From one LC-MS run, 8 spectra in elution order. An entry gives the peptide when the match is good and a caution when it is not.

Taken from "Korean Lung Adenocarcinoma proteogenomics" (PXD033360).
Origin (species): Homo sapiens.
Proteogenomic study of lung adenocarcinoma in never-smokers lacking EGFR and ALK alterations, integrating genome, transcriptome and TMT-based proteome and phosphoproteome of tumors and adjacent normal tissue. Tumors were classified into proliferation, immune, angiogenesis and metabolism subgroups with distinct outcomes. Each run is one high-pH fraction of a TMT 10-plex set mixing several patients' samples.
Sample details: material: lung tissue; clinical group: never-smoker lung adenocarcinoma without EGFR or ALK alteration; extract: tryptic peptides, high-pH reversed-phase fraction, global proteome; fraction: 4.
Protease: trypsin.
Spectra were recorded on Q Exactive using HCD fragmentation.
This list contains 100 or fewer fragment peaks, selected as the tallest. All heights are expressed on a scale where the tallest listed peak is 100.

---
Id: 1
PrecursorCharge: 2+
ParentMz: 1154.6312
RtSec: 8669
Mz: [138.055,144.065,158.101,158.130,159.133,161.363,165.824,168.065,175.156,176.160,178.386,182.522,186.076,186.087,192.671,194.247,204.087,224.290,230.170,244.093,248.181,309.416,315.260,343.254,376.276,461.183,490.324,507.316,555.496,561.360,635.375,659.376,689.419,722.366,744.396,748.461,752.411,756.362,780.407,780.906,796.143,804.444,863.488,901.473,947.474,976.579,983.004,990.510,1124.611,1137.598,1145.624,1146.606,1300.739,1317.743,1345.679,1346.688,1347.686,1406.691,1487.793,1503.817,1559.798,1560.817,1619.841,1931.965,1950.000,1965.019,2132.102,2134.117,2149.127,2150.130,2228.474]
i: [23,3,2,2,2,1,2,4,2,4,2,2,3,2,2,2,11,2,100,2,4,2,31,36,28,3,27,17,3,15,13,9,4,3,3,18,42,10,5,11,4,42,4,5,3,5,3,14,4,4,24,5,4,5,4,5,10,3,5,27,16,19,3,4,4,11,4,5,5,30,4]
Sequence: [TMT6plex]-IFAQDGEGQRIDIQMK[TMT6plex] with an M+1 precursor (prob. 99%)
Modifications: a TMT 6/10/11-plex tag on the N-terminus and a TMT 6/10/11-plex tag on K16
Cleavages seen: 12 of 15
From protein: Filamin-B (FLNB, O75369)
Position in protein: 682-697
Ion assignments: 376.28 -> y1, 507.32 -> y2, 635.38 -> y3, 748.46 -> y4, 863.49 -> y5, 976.58 -> y6, 1317.74 -> y9, 659.38 -> y9^2, 1503.82 -> y11, 752.41 -> y11^2, 1965.02 -> y15, 983.00 -> y15^2, 343.25 -> b1, 490.32 -> b2, 561.36 -> b3, 689.42 -> b4, 804.44 -> b5, 990.51 -> b7, 1559.80 -> b12, 780.41 -> b12^2, 1931.97 -> b15, 1300.74 -> y9-17, 315.26 -> a1, 1145.62 -> precursor-17^2, 186.09 -> internal GQ, 244.09 -> internal QD, 230.17 -> intact tag, 780.91 -> b12^2 13C

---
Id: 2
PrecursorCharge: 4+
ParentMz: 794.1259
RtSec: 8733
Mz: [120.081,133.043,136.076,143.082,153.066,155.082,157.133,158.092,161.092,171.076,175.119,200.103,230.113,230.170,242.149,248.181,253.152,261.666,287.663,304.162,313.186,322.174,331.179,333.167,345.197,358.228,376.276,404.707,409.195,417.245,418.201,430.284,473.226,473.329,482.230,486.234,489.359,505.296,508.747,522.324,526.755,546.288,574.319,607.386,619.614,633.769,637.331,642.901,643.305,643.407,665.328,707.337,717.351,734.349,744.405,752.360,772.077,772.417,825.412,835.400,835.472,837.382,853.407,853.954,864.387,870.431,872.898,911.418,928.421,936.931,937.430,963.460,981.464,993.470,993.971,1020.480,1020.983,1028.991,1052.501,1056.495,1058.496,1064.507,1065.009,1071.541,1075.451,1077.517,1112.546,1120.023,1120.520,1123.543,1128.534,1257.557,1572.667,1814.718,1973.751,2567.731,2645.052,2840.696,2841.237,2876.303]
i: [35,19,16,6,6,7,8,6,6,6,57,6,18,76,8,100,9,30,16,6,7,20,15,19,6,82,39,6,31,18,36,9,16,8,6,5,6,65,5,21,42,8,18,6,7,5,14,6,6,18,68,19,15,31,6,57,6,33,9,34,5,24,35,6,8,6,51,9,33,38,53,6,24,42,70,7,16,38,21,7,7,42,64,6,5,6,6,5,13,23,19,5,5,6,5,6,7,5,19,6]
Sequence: [TMT6plex]-QFC[Carbamidomethyl]STQAALQAMEREAEQM[Oxidation]GNELER with an M+1 precursor (prob. 90%) or [TMT6plex]-QFC[Carbamidomethyl]STQAALQAM[Oxidation]EREAEQMGNELER with an M+1 precursor (prob. 5%)
Modifications: a TMT 6/10/11-plex tag on the N-terminus, carbamidomethylation on C3 and oxidation on M19
Cleavages seen: 14 of 24
From protein: Nuclear mitotic apparatus protein 1 (NUMA1, Q14980)
Position in protein: 959-983
Ion assignments, assuming the first: 175.12 -> y1, 304.16 -> y2, 417.25 -> y3, 546.29 -> y4, 717.35 -> y6, 864.39 -> y7, 358.23 -> b1, 505.30 -> b2, 665.33 -> b3, 752.36 -> b4, 853.41 -> b5, 981.46 -> b6, 1052.50 -> b7, 1123.54 -> b8, 158.09 -> y1-17, 643.31 -> y5-17, 734.35 -> b4-18, 835.40 -> b5-18, 963.46 -> b6-18, 637.33 -> a3, 825.41 -> a5, 313.19 -> internal ALQ, 120.08 -> F immonium, 133.04 -> C(cam) immonium, 230.17 -> intact tag

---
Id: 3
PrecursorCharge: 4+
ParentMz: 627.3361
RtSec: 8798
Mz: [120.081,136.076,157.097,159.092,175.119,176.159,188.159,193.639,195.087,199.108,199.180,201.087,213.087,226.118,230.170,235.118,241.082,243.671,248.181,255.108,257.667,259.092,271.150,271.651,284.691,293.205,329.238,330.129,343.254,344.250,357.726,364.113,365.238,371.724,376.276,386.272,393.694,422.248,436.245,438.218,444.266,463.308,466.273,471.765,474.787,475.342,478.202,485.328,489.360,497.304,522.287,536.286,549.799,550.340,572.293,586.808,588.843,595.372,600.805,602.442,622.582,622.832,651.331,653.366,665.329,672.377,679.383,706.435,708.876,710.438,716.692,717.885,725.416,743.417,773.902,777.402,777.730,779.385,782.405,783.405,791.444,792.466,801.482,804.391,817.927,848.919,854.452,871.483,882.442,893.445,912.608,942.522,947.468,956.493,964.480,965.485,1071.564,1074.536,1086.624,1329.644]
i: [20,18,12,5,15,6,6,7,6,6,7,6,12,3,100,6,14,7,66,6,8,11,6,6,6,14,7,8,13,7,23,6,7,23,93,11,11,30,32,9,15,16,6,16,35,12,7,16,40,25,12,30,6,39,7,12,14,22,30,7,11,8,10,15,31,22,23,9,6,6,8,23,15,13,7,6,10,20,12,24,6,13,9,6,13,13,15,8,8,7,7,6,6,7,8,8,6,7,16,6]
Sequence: [TMT6plex]-RQVEEAEEEIDRLESSK[TMT6plex] with an M+1 precursor (prob. 99%)
Modifications: a TMT 6/10/11-plex tag on the N-terminus and a TMT 6/10/11-plex tag on K17
Cleavages seen: 14 of 16
From protein: Cingulin-like protein 1 (CGNL1, Q0VF96)
Position in protein: 1213-1229
Ion assignments: 376.28 -> y1, 463.31 -> y2, 550.34 -> y3, 679.38 -> y4, 792.47 -> y5, 474.79 -> y6^2, 588.84 -> y8^2, 653.37 -> y9^2, 717.89 -> y10^2, 782.41 -> y11^2, 817.93 -> y12^2, 882.44 -> y13^2, 386.27 -> b1, 193.64 -> b1^2, 257.67 -> b2^2, 371.72 -> b4^2, 871.48 -> b5, 436.25 -> b5^2, 942.52 -> b6, 471.77 -> b6^2, 1071.56 -> b7, 536.29 -> b7^2, 600.81 -> b8^2, 1329.64 -> b9, 665.33 -> b9^2, 779.39 -> b11^2, 466.27 -> y6-17^2, 708.88 -> y10-18^2, 497.30 -> b2-17, 725.42 -> b4-17, 854.45 -> b5-17, 848.92 -> b12-17^2, 622.58 -> precursor-18^4, 622.83 -> precursor-17^4, 201.09 -> internal EA, 241.08 -> internal EE-18, 259.09 -> internal EE, 330.13 -> internal EEA, 230.17 -> intact tag

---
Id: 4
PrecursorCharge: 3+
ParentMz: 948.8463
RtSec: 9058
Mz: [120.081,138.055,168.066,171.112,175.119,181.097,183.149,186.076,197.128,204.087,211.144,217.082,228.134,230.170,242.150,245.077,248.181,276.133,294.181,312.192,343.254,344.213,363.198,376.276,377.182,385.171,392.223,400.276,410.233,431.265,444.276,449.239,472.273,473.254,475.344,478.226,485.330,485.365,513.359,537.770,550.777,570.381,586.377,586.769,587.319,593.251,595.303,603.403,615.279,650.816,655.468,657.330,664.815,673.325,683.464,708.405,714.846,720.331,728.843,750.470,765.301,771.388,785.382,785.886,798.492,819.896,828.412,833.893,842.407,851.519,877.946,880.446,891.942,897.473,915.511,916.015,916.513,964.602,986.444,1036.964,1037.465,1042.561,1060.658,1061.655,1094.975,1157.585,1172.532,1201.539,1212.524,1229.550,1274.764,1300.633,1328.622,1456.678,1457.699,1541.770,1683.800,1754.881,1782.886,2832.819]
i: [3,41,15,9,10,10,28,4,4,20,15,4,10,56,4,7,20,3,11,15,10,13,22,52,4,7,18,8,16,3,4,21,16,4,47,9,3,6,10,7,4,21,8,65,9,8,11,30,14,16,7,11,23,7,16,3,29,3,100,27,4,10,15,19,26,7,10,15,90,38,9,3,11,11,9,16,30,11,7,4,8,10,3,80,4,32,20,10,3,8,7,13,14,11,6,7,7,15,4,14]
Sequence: [TMT6plex]-NQPRGDC[Carbamidomethyl]DGVQINVPITFQVK[TMT6plex] with an M+1 precursor (prob. 99%)
Modifications: a TMT 6/10/11-plex tag on the N-terminus, carbamidomethylation on C7 and a TMT 6/10/11-plex tag on K21
Cleavages seen: 16 of 20
From protein: Integrin beta-2 (ITGB2, P05107)
Position in protein: 394-414
Ion assignments: 376.28 -> y1, 475.34 -> y2, 603.40 -> y3, 750.47 -> y4, 851.52 -> y5, 964.60 -> y6, 1061.66 -> y7, 1274.76 -> y9, 344.21 -> b1, 472.27 -> b2, 897.47 -> b6, 449.24 -> b6^2, 1172.53 -> b8, 586.77 -> b8^2, 1229.55 -> b9, 615.28 -> b9^2, 1328.62 -> b10, 664.82 -> b10^2, 1456.68 -> b11, 728.84 -> b11^2, 785.38 -> b12^2, 1683.80 -> b13, 842.41 -> b13^2, 1782.89 -> b14, 891.94 -> b14^2, 586.38 -> y3-17, 708.41 -> b4-17, 880.45 -> b6-17, 1212.52 -> b9-17, 720.33 -> b11-17^2, 833.89 -> b13-17^2, 444.28 -> a2, 1300.63 -> a10, 1754.88 -> a14, 183.15 -> internal PI-28, 197.13 -> internal VP, 211.14 -> internal PI, 228.13 -> internal VQ, 242.15 -> internal QI, 276.13 -> internal FQ, 294.18 -> internal PIT-18, 312.19 -> internal PIT, 377.18 -> internal TFQ, 587.32 -> internal PITFQ, 120.08 -> F immonium, 230.17 -> intact tag, 785.89 -> b12^2 13C

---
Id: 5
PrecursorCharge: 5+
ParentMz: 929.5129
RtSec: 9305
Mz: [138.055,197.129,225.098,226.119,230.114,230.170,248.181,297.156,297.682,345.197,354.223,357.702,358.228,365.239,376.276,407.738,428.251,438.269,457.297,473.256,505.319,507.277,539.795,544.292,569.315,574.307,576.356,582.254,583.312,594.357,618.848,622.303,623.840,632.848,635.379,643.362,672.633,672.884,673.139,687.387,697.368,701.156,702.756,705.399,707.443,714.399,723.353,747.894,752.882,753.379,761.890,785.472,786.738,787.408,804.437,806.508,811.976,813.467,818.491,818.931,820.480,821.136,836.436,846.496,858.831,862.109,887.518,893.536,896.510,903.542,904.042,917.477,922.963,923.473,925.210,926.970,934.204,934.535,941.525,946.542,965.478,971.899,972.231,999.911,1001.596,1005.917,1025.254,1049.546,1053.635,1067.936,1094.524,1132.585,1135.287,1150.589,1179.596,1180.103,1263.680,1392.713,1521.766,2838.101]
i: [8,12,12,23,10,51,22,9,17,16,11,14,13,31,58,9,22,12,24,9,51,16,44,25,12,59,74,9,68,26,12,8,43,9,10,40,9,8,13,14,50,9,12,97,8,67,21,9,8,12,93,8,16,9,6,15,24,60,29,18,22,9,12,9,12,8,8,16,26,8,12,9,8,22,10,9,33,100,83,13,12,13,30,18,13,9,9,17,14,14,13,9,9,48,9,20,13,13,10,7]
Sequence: [TMT6plex]-QVHLVSPLTTYM[Oxidation]VPK[TMT6plex]PEEINLLTGESDTQQIEAEK[TMT6plex] with an M+2 precursor (prob. 60%) or [TMT6plex]-QVHLVSP[Oxidation]LTTYMVPK[TMT6plex]PEEINLLTGESDTQQIEAEK[TMT6plex] with an M+2 precursor (prob. 5%) or [TMT6plex]-QVHLVSPLTTYMVP[Oxidation]K[TMT6plex]PEEINLLTGESDTQQIEAEK[TMT6plex] with an M+2 precursor (prob. 5%) or [TMT6plex]-QVHLVSPLTTYMVPK[TMT6plex]P[Oxidation]EEINLLTGESDTQQIEAEK[TMT6plex] with an M+2 precursor (prob. 5%)
From protein: Lipid scramblase CLPTM1L (CLPTM1L, Q96KA5)
Position in protein: 123-157
Ion assignments, assuming the first: 376.28 -> y1, 505.32 -> y2, 576.36 -> y3, 705.40 -> y4, 946.54 -> y6, 358.23 -> b1, 457.30 -> b2, 594.36 -> b3, 297.68 -> b3^2, 707.44 -> b4, 354.22 -> b4^2, 806.51 -> b5, 893.54 -> b6, 687.39 -> y4-18, 1179.60 -> y19-18^2, 438.27 -> b6-18^2, 230.17 -> intact tag, 1180.10 -> y19-18^2 13C

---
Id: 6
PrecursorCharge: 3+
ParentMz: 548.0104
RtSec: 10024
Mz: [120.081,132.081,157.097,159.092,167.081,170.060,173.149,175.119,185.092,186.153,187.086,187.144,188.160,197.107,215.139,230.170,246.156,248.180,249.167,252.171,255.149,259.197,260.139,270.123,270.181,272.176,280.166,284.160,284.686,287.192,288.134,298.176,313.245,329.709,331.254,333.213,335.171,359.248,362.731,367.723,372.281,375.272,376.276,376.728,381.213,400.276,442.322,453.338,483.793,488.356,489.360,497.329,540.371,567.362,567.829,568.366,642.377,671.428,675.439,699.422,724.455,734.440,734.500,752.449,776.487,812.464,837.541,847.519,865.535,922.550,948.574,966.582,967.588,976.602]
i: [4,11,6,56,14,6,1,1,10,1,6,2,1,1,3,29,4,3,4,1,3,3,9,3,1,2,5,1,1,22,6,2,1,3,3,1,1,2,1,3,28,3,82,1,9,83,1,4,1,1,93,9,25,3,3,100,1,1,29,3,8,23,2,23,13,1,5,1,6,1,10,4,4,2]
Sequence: [TMT6plex]-GIPAPSLTWLK[TMT6plex] with an M+1 precursor (prob. 99%)
Modifications: a TMT 6/10/11-plex tag on the N-terminus and a TMT 6/10/11-plex tag on K11
Cleavages seen: 10 of 10
From protein: Hemicentin-1 (HMCN1, Q96RW7)
Position in protein: 2037-2047
Ion assignments: 376.28 -> y1, 489.36 -> y2, 675.44 -> y3, 776.49 -> y4, 976.60 -> y6, 287.19 -> b1, 400.28 -> b2, 497.33 -> b3, 568.37 -> b4, 752.45 -> b6, 865.54 -> b7, 966.58 -> b8, 359.25 -> y1-17, 329.71 -> y3-17^2, 734.44 -> b6-18, 847.52 -> b7-18, 948.57 -> b8-18, 259.20 -> a1, 372.28 -> a2, 540.37 -> a4, 724.46 -> a6, 837.54 -> a7, 157.10 -> internal PS-28, 167.08 -> internal PS-18, 185.09 -> internal PS, 187.14 -> internal LT-28, 215.14 -> internal LT, 260.14 -> internal TW-28, 270.12 -> internal TW-18, 280.17 -> internal PSL-18, 288.13 -> internal TW, 298.18 -> internal PSL, 159.09 -> W immonium, 230.17 -> intact tag, 967.59 -> b8 13C

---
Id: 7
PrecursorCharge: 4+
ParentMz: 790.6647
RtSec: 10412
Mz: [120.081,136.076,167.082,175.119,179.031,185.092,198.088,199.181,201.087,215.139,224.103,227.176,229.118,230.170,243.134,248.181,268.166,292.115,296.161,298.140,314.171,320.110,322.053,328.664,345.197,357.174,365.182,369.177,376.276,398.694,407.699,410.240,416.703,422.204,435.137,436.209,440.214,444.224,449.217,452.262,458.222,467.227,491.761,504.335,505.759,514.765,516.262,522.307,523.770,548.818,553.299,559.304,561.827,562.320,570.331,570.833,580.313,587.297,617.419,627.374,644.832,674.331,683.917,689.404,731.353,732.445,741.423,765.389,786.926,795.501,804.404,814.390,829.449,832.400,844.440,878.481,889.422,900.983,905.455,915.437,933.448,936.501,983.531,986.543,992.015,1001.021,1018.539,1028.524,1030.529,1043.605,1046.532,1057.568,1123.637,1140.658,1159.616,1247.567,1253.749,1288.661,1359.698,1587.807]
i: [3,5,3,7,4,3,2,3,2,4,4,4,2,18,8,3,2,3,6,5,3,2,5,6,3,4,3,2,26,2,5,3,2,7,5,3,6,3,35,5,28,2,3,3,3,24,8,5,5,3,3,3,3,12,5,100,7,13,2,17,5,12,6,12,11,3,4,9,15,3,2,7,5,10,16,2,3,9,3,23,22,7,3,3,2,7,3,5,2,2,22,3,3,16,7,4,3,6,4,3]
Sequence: no reliable match

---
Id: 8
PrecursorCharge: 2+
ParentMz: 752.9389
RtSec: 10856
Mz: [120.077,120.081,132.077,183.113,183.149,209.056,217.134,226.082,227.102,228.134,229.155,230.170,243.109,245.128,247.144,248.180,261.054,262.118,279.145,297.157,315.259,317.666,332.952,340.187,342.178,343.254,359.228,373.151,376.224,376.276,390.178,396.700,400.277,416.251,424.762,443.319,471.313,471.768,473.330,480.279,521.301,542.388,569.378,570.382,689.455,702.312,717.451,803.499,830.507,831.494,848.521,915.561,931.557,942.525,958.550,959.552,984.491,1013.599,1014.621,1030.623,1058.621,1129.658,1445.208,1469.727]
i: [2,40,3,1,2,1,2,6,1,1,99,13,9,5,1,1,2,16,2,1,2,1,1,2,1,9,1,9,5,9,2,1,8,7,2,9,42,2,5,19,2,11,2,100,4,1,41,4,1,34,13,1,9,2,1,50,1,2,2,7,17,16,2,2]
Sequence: [TMT6plex]-LGAVFNQVAFPL (prob. 99%)
Modifications: a TMT 6/10/11-plex tag on the N-terminus
Cleavages seen: 10 of 11
From protein: Splicing factor 3B subunit 3 (SF3B3, Q15393)
Position in protein: 770-781
Termini: one end was not made by the enzyme
Ion assignments: 229.16 -> y2, 376.22 -> y3, 343.25 -> b1, 400.28 -> b2, 471.31 -> b3, 570.38 -> b4, 717.45 -> b5, 831.49 -> b6, 959.55 -> b7, 1058.62 -> b8, 1129.66 -> b9, 942.53 -> b7-17, 315.26 -> a1, 443.32 -> a3, 542.39 -> a4, 689.46 -> a5, 803.50 -> a6, 931.56 -> a7, 1030.62 -> a8, 217.13 -> internal FP-28, 228.13 -> internal QV, 243.11 -> internal NQ, 245.13 -> internal FP, 247.14 -> internal VF, 262.12 -> internal FN, 342.18 -> internal NQV, 390.18 -> internal FNQ, 120.08 -> F immonium, 230.17 -> intact tag